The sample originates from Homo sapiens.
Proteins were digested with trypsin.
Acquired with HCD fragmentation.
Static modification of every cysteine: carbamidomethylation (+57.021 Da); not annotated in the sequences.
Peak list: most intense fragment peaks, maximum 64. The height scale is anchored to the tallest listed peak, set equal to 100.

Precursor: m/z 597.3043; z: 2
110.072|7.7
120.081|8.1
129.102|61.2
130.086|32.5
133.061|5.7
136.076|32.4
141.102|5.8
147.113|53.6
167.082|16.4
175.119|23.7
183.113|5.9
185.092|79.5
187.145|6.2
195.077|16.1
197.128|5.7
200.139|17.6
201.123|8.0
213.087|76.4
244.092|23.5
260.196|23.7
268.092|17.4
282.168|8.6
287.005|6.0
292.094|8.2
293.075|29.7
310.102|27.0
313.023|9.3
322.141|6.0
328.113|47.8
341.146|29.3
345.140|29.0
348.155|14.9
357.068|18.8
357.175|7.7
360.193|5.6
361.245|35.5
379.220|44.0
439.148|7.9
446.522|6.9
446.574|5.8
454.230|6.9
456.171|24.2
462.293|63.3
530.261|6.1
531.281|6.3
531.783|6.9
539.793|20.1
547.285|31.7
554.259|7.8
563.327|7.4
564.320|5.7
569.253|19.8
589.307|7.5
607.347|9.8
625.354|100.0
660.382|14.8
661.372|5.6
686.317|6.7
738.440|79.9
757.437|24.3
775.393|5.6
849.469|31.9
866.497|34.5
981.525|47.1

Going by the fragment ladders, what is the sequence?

The precursor is at m/z 597.3043, its charge is 2+, and its neutral mass is 1192.594 Da.

y series, C-terminal residue first, counted from water plus a proton (19.018):
y1 147.113: +128.095 = K
y2 260.196: +113.083 = L/I
y3 361.245: +101.049 = T
y4 462.293: +101.048 = T
y5 625.354: +163.061 = Y
y6 738.440: +113.086 = L/I
y7 866.497: +128.057 = Q
y8 981.525: +115.028 = D
Mass difference, last y ion to MH+: 212.08 = possibly D + P (order not shown)

b ladder from the N-terminus, baseline proton = 1.007:
b2 213.087: +212.080 = possibly D + P (order not shown)
b3 328.113: +115.026 = D
b4 456.171: +128.058 = Q
b5 569.253: +113.082 = L/I

These steps get as far as {212.080}DQLYTTLK, leaving the gaps open. Each L may be isoleucine.

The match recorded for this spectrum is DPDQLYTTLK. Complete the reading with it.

The gap of 212.080 is DP, calculated 212.080.
Calculated mass 1192.598 Da; observed 1192.594 Da.

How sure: 99%
What each peak is:
129.102 y1-H2O
130.086 y1-NH3
136.076 imm. Y
147.113 y1
185.092 a2
195.077 b2-H2O
213.087 b2
244.092 int(DQ)
260.196 y2
310.102 b3-H2O
328.113 b3
341.146 int(PDQ)
357.175 int(DQL)
361.245 y3
439.148 b4-NH3
454.230 int(PDQL)
456.171 b4
462.293 y4
531.281 y9-NH3^2+
531.783 y9-NH3^2+ iso1
539.793 y9^2+
569.253 b5
607.347 y5-H2O
625.354 y5
738.440 y6
849.469 y7-NH3
866.497 y7
981.525 y8